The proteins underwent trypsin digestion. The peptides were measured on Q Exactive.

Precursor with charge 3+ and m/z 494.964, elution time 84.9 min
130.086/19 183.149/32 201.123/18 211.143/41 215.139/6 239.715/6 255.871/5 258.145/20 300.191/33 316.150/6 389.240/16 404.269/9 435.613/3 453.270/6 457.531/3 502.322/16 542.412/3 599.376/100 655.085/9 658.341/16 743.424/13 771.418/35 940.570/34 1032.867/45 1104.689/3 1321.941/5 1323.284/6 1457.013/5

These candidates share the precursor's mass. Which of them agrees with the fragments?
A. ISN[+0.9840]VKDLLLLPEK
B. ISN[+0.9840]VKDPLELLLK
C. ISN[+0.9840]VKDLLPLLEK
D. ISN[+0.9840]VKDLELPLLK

The peptide is ISN[+0.9840]VKDLLPLLEK (C). b and y ions matched in the spectrum: 7 for A, 4 for B, 9 for C and 5 for D.

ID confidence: secure
Fragment assignments:
130.086	y(1)-NH3
183.149	int(LP-CO)
201.123	b(2)
211.143	int(LP)
258.145	y(2)-H2O
300.191	y(5)++
316.150	b(3)
389.240	y(3)
404.269	y(7)-H2O++
453.270	int(PLLE)
502.322	y(4)
599.376	y(5)
658.341	b(6)
743.424	a(7)
771.418	b(7)
940.570	y(8)